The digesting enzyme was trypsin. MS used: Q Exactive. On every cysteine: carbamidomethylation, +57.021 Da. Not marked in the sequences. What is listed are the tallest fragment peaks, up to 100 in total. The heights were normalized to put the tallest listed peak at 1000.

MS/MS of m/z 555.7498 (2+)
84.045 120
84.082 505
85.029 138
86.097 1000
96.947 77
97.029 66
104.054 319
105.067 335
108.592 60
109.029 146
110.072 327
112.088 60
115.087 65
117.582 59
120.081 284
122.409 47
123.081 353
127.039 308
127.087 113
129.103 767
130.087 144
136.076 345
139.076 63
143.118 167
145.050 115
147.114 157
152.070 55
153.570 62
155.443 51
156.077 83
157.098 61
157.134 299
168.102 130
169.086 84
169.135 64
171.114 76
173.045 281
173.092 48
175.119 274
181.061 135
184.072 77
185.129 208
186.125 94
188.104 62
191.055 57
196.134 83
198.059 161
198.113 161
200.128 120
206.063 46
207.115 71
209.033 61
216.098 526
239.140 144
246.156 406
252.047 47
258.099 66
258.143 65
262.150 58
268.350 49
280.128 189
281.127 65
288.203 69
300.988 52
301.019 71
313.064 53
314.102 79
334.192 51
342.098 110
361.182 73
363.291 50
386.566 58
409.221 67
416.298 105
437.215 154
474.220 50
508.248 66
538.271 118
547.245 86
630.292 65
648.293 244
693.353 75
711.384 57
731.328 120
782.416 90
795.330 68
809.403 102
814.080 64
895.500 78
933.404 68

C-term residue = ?
Arginine, written R.

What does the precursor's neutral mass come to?
By the relation M = (m/z − 1.00728) × 2, M is 1109.485 Da.

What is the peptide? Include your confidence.
LAMM[Oxidation]TGEDAR
Assignment confidence: 0.98

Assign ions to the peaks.
| m/z | ion |
|---|---|
| 84.045 | imm E-H2O |
| 86.097 | imm L/I |
| 104.054 | imm M |
| 112.088 | imm R-NH3 |
| 157.134 | a2 |
| 175.119 | y1 |
| 185.129 | b2 |
| 246.156 | y2 |
| 361.182 | y3 |
| 547.245 | y5 |
| 630.292 | y6-H2O |
| 648.293 | y6 |
| 731.328 | y7-CH4SO |
| 795.330 | y7 |
| 933.404 | y9-CH4SO |

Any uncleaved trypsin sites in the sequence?
No missed sites.

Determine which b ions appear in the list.
b2.

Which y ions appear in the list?
y1, y2, y3, y5, y6 and y7.

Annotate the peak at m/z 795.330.
Peak m/z 795.330 -> y7: the last 7 residues (MTGEDAR), charge 1+.